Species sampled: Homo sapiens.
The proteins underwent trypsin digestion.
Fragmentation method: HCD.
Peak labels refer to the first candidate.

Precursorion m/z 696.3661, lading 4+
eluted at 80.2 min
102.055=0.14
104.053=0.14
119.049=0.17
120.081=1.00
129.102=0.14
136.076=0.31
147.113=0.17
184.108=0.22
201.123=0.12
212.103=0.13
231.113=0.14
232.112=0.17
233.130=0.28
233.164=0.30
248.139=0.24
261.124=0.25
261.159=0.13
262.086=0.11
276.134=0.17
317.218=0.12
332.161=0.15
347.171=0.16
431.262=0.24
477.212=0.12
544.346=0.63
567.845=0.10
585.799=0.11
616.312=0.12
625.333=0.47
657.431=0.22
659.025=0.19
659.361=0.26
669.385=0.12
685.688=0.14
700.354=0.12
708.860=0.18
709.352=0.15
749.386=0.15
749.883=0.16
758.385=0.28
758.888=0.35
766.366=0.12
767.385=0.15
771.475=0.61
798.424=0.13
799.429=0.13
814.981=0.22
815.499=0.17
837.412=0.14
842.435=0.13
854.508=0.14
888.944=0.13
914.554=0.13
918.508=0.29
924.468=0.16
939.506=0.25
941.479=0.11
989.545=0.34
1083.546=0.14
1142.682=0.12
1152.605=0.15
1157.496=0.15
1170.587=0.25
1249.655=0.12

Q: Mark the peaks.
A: 120.081: imm. F, 544.346: y5, 771.475: y7, 625.333: y11++, 758.888: b13-NH3++, 989.545: y9, 136.076: imm. Y, 918.508: y8, 233.130: int(PY-CO), 758.385: b13-H2O++, 261.124: int(PY), 248.139: a2, 431.262: y4, 657.431: y6, 708.860: b12-H2O++, 276.134: b2, 147.113: y1, 924.468: b16-NH3++, 347.171: b3, 332.161: int(PYA), 1152.605: y10, 104.053: imm. M, 102.055: imm. E, 129.102: y1-H2O, 854.508: y8-CH4SO, 888.944: b15-NH3++, 317.218: y3, 1249.655: y11, 477.212: b4-NH3, 262.086: int(M(ox)N)

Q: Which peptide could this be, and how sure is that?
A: QFAFVNFKHEVSVPYAM(ox)NLLNGIK (confidence 99%)

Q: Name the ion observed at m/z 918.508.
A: m/z 918.508 corresponds to y8, i.e. the last 8 residues (MNLLNGIK), charge 1+.

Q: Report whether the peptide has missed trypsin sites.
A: 1 missed: after K8.